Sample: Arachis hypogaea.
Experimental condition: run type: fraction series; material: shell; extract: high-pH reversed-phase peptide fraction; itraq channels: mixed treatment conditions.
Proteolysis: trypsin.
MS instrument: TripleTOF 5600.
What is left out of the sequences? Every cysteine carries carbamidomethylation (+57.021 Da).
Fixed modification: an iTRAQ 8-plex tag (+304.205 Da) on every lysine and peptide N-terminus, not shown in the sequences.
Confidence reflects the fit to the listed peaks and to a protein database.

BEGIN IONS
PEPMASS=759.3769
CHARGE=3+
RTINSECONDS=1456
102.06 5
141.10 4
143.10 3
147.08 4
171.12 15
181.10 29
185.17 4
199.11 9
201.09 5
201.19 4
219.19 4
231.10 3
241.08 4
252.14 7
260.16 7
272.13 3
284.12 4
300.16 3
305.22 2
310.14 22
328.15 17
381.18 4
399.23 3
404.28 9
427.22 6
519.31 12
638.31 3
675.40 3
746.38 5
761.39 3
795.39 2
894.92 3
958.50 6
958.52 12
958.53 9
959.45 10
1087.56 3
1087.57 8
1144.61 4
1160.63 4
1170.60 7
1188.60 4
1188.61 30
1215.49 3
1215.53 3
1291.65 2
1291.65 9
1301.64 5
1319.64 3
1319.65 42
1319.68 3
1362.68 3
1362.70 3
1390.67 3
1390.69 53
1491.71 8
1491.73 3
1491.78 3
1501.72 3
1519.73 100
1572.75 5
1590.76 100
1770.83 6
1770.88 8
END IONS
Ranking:
1. VDRPADETMAEAPTEVIGA - 99%
Mods: only the fixed ones
Formula: C89[13C]7H158N25[15N]O35S
Precursor error: -9.7 ppm
Share of listed intensity explained: 65%
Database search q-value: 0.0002
Precursor neutral mass: 2275.109 Da
Residues the ladder does not order: P4-D6, P13-T14, G18-A19
Labelled peaks:
ion	m/z
y2 +GA	147.08
y3 +I	260.16
b1 +V	404.28
b2 +D	519.31
b3 +R	675.40
b6 +PAD	958.53
b7 +E	1087.57
b8 +T	1188.61
b9 +M	1319.65
b10 +A	1390.69
b11 +E	1519.73
b12 +A	1590.76
b14²⁺ +PT	894.92
b15²⁺ +E	959.45
b8-H2O	1170.60
b9-H2O	1301.64
b11-H2O	1501.72
b12-H2O	1572.75
b14-H2O	1770.88
a9	1291.65
a10	1362.68
a11	1491.73
PAD internal	284.12